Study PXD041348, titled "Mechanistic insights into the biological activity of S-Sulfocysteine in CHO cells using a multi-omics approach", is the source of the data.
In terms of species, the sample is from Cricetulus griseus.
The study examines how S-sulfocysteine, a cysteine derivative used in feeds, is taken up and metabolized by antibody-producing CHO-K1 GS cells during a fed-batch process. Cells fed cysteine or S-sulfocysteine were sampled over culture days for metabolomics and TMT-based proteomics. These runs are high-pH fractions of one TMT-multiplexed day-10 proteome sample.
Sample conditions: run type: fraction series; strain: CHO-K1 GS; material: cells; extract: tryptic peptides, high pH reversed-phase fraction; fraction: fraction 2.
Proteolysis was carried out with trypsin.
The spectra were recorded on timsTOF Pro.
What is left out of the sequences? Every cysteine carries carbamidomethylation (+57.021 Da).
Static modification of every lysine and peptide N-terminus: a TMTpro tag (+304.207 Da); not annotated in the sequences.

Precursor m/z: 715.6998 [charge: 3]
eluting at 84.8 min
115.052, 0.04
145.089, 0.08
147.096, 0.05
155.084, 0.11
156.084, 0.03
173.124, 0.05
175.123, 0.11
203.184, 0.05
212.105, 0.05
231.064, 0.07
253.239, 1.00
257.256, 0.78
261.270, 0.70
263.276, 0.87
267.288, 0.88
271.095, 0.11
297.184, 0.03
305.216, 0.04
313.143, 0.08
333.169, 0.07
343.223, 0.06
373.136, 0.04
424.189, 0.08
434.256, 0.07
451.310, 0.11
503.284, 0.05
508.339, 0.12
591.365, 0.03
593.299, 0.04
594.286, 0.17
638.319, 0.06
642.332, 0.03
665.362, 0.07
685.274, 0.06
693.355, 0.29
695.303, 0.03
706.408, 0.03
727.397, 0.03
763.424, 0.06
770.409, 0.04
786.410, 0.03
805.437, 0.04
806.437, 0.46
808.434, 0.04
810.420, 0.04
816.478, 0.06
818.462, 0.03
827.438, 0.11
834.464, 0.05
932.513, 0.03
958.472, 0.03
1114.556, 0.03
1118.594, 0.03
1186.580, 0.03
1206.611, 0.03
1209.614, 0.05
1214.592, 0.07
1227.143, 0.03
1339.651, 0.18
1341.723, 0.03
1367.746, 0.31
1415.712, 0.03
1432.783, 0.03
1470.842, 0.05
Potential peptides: {"ECVLPGGETAGDM[Oxidation]GK": "99%"}
Precursor error: +1.7 ppm | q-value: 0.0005
Peak assignments:
ion	m/z
whole tag	305.216
b1	434.256
y2	508.339
y9²⁺	593.299
b2	594.286
a3	665.362
b3	693.355
y4-CH4SO	706.408
y5-CH4SO	763.424
y4	770.409
b4	806.437
y5	827.438
y6-CH4SO	834.464
y11	1339.651